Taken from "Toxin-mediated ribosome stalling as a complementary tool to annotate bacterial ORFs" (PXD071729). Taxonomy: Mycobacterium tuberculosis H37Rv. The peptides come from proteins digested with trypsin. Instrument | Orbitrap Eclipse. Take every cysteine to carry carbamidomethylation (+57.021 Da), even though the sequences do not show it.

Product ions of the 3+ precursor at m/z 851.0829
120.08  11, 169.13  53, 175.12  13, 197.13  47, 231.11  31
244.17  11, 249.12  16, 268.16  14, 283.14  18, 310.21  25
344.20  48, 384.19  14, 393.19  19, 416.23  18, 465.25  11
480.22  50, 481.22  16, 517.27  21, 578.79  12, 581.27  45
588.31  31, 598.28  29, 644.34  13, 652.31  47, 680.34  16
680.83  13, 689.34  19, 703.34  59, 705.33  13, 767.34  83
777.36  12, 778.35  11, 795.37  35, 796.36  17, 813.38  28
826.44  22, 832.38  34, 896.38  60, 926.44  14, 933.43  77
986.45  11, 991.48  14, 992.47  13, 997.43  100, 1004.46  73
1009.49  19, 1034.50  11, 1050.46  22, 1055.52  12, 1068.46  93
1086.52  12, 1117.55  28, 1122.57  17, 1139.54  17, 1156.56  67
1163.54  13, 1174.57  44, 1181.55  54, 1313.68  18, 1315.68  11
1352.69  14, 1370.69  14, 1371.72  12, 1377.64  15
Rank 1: FTLPANTVDGGTPVIATEDATSAM[Oxidation]R
Confidence in the match: secure
Runners-up: none
Elemental formula: C108H175N29O40S
Calculated monoisotopic mass: 2550.2272 Da
Error: -0.1 ppm
Share of listed intensity explained: 81%
Cleavages seen: 13 of 24
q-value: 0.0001
Source protein: Probable fatty acid synthase Fas (Fatty acid synthetase) (fas, P95029)
Organism: Mycobacterium tuberculosis
Neutral mass: 2550.227 Da
Stretches of unproven order: F1-T2, L3-N6, T7-T12, P13-V14, A23-M24
Identified fragments: y1 175.12, y3 393.19, y4 480.22, y5 581.27, y6 652.31, y7 767.34, y8 896.38, y9 997.43, y10 1068.46, y11 1181.55, y13++ 689.34, b2 249.12, b6 644.34, b12 1174.57, b14 1370.69, y4-CH4SO 416.23, y5-CH4SO 517.27, y6-CH4SO 588.31, y7-CH4SO 703.34, y8-CH4SO 832.38, y9-CH4SO 933.43, y10-CH4SO 1004.46, y10-H2O 1050.46, y11-CH4SO 1117.55, y11-H2O 1163.54, y13-H2O++ 680.34, y13-NH3++ 680.83, y22-H2O++ 1086.52, b2-H2O 231.11, b3-H2O 344.20, b8-H2O 826.44, b11-H2O 1055.52, b12-H2O 1156.56, b14-H2O 1352.69, int PV-CO 169.13, int PV 197.13, int PAN 283.14, int PVI 310.21, int PANT 384.19, int PANTVD 598.28, imm(F) 120.08